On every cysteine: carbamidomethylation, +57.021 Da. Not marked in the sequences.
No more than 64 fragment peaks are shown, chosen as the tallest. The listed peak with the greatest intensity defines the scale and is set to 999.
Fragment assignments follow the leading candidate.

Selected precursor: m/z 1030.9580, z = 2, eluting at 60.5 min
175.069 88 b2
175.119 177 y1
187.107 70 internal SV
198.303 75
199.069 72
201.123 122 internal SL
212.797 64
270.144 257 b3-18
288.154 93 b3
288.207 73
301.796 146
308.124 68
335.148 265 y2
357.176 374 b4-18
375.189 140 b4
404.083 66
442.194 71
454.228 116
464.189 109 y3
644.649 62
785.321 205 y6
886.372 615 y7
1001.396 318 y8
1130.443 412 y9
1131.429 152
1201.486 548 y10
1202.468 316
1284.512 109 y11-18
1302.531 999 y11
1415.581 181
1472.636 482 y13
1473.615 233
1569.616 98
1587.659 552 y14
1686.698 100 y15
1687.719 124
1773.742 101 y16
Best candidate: SSLSVDGLTAEDTGTYECR 99%
PTMs: only the fixed ones
Chemical formula: C83H133N23O36S
Calculated mass: 2059.9004 Da
Mass error: +0.5 ppm
Bond coverage: 14 of 18
Source protein: Basigin (Bsg, P18572)
Protein positions: 91-109
Organism: Mus musculus
Precursor neutral mass: 2059.901 Da

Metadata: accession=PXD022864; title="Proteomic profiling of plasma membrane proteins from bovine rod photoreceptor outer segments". Species in the dataset: Bos taurus and Mus musculus. Digestion of the proteins employed trypsin. Instrument and fragmentation method: Q Exactive HF, HCD.